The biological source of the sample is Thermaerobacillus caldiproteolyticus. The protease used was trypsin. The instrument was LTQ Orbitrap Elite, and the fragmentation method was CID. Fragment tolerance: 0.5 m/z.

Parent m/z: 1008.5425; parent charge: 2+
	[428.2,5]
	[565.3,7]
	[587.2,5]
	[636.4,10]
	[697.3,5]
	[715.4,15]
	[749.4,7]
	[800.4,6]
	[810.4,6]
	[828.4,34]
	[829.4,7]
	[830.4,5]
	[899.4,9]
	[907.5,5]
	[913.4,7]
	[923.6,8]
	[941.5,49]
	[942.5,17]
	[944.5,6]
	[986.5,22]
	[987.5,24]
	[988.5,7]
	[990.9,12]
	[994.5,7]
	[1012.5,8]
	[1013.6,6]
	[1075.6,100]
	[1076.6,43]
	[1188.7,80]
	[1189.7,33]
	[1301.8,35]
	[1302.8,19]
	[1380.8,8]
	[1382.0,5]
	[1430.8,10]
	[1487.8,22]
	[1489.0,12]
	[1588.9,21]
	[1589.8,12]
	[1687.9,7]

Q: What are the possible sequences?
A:
- KAEVTGEILAPSAIAFNER, confident, 99%

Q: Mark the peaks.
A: 428.2 (b4) | 565.3 (y4) | 636.4 (y5) | 697.3 (b7-H2O) | 715.4 (b7) | 749.4 (y6) | 800.4 (a8) | 810.4 (b8-H2O) | 828.4 (b8) | 829.4 (b8+i) | 907.5 (y8) | 923.6 (b9-H2O) | 941.5 (b9) | 942.5 (b9+i) | 944.5 (y18^2) | 986.5 (y9-H2O) | 987.5 (y9-NH3) | 988.5 (y9-NH3+i) | 994.5 (b10-H2O) | 1012.5 (b10) | 1013.6 (b10+i) | 1075.6 (y10) | 1076.6 (y10+i) | 1188.7 (y11) | 1189.7 (y11+i) | 1301.8 (y12) | 1302.8 (y12+i) | 1380.8 (b14) | 1382.0 (b14+i) | 1430.8 (y13) | 1487.8 (y14) | 1489.0 (y14+i) | 1588.9 (y15) | 1589.8 (y15+i) | 1687.9 (y16)

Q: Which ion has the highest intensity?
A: m/z 1075.6 corresponds to y10, i.e. the last 10 residues (APSAIAFNER), charge 1+.

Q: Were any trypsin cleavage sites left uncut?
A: No cut occurred after K1, so the count is 1.

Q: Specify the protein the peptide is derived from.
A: NADPH dehydrogenase (namA, A0A7V9Z3K7), residues 109 to 127.